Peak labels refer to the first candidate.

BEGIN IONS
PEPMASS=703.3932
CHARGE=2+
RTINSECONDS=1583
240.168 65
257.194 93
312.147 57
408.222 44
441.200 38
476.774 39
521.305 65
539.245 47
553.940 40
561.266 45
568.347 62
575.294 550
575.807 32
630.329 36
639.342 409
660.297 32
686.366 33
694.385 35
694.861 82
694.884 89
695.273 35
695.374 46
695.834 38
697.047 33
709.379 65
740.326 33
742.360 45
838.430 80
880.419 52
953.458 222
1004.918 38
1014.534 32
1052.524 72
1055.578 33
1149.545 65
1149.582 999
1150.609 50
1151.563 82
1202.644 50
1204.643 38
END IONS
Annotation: 408.222: y4, 521.305: y5, 709.379: y7, 838.430: y8, 953.458: y9, 1052.524: y10, 1149.582: y11, 575.294: y11++, 639.342: y12++, 257.194: b2, 568.347: b5, 1055.578: b10, 1202.644: b11, 630.329: b12++, 240.168: b2-NH3, 694.385: prec-H2O++, 694.884: prec-NH3++, 441.200: int(PVDE)
Proposed sequence: KKPVDESTLGFGK (confidence 99%)
PTMs: none
Formula: C63H104N16O20
Theoretical neutral mass: 1404.7613 Da
Bond coverage: 11 of 12
From protein: Branched-chain-amino-acid aminotransferase (NEF87_001448, A0ABY6HNS4)
Precursor neutral mass: 1404.772 Da

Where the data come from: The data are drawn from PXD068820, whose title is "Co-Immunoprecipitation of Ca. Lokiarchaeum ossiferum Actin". Sample origin: Candidatus Lokiarchaeum ossiferum. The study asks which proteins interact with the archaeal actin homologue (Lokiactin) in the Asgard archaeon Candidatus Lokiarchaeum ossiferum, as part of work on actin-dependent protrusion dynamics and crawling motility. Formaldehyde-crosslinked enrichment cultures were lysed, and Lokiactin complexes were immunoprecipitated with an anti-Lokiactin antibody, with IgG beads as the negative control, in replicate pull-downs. Recorded for this sample: material: formaldehyde-crosslinked cell lysate; treatment: anti-Lokiactin antibody pull-down; extract: immunoprecipitation, on-bead digest. The proteins were cleaved with trypsin. The measurements were made on timsTOF HT.